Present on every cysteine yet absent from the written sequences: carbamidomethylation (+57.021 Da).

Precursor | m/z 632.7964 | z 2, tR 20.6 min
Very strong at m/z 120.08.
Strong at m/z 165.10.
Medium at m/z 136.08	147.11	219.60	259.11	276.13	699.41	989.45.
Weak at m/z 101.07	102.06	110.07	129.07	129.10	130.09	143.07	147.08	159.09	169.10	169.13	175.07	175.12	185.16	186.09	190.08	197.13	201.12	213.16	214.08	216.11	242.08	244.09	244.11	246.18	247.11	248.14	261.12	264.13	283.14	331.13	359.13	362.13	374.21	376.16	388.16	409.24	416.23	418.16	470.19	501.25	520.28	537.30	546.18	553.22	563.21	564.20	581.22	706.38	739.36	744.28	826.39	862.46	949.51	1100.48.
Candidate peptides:
- FQYSSDQYVK: very strong, 99%
Mods: none
Molecular formula: C58H81N13O19
Calculated mass: 1263.5772 Da
Bonds covered: 7 of 9
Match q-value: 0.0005
Peaks accounted for:
101.07	immonium Q
120.08	immonium F
129.10	y1-H2O
130.09	y1-NH3
136.08	immonium Y
147.08	int SS-CO
147.11	y1
175.07	int SS
246.18	y2
248.14	a2
259.11	b2-NH3
276.13	b2
409.24	y3
418.16	int SSDQ
520.28	y4-NH3
537.30	y4
739.36	y6
826.39	y7
989.45	y8
1100.48	b9-H2O

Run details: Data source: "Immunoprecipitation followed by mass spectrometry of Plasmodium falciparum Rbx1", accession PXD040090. The sample was taken from Plasmodium falciparum 3D7. enzyme=trypsin. Instrument: Q Exactive HF, HCD.